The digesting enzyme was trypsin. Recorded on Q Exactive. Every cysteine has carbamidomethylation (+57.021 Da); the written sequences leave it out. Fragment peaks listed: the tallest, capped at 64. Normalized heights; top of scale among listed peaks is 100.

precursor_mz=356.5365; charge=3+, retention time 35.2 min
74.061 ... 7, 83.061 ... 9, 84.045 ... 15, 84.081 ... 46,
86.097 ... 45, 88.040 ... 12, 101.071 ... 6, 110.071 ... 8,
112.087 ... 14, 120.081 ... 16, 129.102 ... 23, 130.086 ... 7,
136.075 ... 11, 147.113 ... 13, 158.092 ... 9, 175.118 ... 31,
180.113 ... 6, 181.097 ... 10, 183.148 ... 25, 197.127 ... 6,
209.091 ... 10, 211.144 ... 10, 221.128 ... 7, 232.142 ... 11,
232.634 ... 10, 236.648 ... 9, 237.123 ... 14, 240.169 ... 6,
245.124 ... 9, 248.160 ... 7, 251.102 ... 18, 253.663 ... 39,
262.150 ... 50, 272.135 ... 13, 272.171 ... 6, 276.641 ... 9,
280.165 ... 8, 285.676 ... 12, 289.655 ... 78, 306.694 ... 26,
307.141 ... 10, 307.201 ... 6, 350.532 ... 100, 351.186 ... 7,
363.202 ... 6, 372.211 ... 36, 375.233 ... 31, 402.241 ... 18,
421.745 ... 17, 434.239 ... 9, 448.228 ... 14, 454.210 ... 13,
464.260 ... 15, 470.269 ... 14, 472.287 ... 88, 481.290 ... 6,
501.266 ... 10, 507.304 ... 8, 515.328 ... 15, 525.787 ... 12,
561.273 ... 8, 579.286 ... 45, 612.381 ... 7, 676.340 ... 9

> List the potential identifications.
QPVRDPLSR - 99%

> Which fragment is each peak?
- immonium Q-17, 84.05
- immonium L/I, 86.10
- immonium D, 88.04
- a(1), 101.07
- immonium R-17, 112.09
- y(1)-17, 158.09
- y(1), 175.12
- PL-28 internal, 183.15
- PV internal, 197.13
- b(2)-17, 209.09
- PL internal, 211.14
- b(4)-18^2, 232.14
- b(4)-17^2, 232.63
- y(4)^2, 236.65
- y(2)-17, 245.12
- y(2), 262.15
- RD internal, 272.14
- b(5)-18^2, 289.66
- precursor-18^3, 350.53
- y(6)-18^2, 363.20
- y(6)^2, 372.21
- y(3), 375.23
- y(7)^2, 421.75
- b(4)-17, 464.26
- y(8)^2, 470.27
- y(4), 472.29
- b(4), 481.29
- b(5)-17, 579.29
- b(6)-17, 676.34

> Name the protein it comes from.
Cell division protein SepF (sepF, A0A9R0NVQ4), residues 103 to 111.

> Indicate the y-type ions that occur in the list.
y1, y2, y3, y4, y6, y7 and y8.

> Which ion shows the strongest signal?
m/z 350.532, ion precursor-18^3, the whole peptide after loss of water.